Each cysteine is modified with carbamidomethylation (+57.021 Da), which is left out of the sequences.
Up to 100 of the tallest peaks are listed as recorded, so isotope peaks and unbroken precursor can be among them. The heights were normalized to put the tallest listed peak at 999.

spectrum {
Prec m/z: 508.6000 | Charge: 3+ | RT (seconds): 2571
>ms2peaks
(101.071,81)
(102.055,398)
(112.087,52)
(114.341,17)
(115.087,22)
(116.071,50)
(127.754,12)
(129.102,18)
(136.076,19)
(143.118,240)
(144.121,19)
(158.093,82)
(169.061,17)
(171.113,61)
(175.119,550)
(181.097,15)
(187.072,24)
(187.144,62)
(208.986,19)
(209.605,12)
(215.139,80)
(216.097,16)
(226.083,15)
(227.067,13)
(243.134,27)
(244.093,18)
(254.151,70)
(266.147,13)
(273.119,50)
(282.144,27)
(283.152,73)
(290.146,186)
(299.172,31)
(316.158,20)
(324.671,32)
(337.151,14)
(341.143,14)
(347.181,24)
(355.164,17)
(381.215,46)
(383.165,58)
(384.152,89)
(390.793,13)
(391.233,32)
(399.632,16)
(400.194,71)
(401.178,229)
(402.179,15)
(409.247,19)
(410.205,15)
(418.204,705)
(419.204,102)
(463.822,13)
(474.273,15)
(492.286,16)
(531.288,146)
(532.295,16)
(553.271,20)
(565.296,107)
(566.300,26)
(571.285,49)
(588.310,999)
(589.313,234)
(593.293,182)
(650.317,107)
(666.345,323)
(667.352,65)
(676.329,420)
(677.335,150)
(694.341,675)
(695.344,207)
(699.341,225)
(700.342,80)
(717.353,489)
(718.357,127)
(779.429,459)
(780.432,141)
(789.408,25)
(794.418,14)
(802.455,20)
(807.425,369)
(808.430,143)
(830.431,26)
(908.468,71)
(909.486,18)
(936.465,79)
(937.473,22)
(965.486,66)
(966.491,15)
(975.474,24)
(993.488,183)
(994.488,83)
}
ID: unknown
Neutral mass: 1522.778 Da

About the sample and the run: The analysed material came from Homo sapiens. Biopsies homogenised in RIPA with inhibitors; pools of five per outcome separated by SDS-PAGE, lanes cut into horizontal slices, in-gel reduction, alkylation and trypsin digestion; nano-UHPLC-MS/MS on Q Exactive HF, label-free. Conditions of this sample: run type: fraction series; material: kidney cortex biopsy, pooled; fraction: gel slice 24. Cleaved with trypsin. The instrument used was Q Exactive HF.